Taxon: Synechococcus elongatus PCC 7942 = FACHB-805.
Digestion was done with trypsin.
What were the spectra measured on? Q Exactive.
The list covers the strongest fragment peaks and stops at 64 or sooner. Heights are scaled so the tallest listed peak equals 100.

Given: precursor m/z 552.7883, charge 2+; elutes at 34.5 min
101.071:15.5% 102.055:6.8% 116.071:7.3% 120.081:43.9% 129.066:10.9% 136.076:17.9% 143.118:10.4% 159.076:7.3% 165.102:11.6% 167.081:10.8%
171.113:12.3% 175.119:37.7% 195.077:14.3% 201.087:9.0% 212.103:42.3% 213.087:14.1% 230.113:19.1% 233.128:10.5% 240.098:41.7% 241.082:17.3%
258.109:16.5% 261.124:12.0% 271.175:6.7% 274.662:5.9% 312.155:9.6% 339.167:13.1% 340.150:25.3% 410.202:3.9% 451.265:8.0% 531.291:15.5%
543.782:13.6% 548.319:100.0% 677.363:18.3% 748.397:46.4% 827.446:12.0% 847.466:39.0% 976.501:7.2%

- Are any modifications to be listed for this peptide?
  No modifications to list.

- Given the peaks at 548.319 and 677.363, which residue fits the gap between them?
  Observed 129.044, residue mass 129.043, matched to glutamate (E).

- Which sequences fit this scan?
  QEVAEPYIR - 0.99

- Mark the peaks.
  101.071 -> a1, 102.055 -> immonium E, 136.076 -> immonium Y, 143.118 -> internal VA-CO, 171.113 -> internal VA, 175.119 -> y1, 201.087 -> internal AE, 230.113 -> a2, 233.128 -> internal PY-CO, 240.098 -> b2-H2O, 241.082 -> b2-NH3, 258.109 -> b2, 261.124 -> internal PY, 271.175 -> y2-NH3, 274.662 -> y4++, 339.167 -> b3-H2O, 340.150 -> b3-NH3, 410.202 -> b4-H2O, 451.265 -> y3, 531.291 -> y4-NH3, 543.782 -> parent-H2O++, 548.319 -> y4, 677.363 -> y5, 748.397 -> y6, 847.466 -> y7, 976.501 -> y8